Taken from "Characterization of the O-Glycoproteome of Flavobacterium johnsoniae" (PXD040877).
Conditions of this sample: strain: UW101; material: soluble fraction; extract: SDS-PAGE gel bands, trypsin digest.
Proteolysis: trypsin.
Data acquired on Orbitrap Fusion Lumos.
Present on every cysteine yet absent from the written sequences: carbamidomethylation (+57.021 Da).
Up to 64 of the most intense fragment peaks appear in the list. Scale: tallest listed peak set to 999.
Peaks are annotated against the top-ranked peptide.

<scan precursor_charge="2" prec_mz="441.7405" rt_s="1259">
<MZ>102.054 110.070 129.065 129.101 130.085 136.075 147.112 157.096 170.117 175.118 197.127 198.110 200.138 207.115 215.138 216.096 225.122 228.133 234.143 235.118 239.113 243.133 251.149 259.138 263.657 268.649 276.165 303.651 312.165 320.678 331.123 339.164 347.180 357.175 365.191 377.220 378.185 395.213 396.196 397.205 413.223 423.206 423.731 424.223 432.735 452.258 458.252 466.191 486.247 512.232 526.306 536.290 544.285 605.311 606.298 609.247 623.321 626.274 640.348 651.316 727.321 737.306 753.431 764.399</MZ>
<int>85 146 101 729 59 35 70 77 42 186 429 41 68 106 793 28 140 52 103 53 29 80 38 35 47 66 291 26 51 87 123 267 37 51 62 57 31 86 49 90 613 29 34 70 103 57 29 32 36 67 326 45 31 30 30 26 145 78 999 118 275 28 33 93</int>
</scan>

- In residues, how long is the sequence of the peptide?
  7 residues in total.

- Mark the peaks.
  102.05: a1, 110.07: imm. H, 175.12: y1, 200.14: IN-CO internal, 215.14: a2, 225.12: b2-H2O, 228.13: IN internal, 239.11: HT internal, 243.13: b2, 251.15: LH internal, 259.14: y2-NH3, 263.66: y4++, 276.17: y2, 312.17: y5-NH3++, 320.68: y5++, 339.16: b3-H2O, 357.18: b3, 365.19: NLH internal, 377.22: y6++, 395.21: y3-H2O, 396.20: y3-NH3, 413.22: y3, 432.74: p-H2O++, 526.31: y4, 623.32: y5-NH3, 640.35: y5, 753.43: y6

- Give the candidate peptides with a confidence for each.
  EINLHTR
Chance of being right: 0.99